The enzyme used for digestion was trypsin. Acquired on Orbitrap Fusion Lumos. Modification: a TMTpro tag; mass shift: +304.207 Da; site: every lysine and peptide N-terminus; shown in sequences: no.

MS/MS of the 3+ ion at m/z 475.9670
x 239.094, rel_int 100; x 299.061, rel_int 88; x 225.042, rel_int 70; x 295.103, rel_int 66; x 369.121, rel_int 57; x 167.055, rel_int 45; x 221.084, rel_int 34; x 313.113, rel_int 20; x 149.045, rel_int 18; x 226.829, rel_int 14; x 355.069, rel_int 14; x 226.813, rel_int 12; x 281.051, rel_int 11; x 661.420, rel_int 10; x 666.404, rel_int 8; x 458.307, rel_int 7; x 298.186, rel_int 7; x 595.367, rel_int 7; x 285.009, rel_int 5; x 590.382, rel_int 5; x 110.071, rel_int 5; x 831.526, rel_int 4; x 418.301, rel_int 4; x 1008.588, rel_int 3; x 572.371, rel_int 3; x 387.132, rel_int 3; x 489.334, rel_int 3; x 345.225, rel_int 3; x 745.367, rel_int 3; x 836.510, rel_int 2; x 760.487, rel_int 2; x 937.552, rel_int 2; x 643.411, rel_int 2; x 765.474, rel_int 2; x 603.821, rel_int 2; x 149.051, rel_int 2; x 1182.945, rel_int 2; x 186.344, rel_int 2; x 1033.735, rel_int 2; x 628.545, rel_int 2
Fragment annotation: y3 +IGR 345.23, y4 +L 458.31, y5 +H 595.37, y5²⁺ 298.19, y6 +A 666.40, y7 +V 765.47, y8 +A 836.51, y9 +T 937.55, y10 +A 1008.59, b1 +L 418.30, b2 +A 489.33, b3 +T 590.38, b4 +A 661.42, b5 +V 760.49, b6 +A 831.53, b3-H2O 572.37, b4-H2O 643.41, H immonium 110.07
Best match: LATAVAHLIGR
Estimated confidence: probable, 90%
Next best: none
Molecular formula: C58[13C]7H113N17[15N]2O16 | Precursor mass error: +0.2 ppm | Share of listed intensity explained: 12% | Cleavages seen: 8 of 10 | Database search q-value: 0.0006 | Precursor neutral mass: 1424.879 Da | Residues the ladder does not order: I9-R11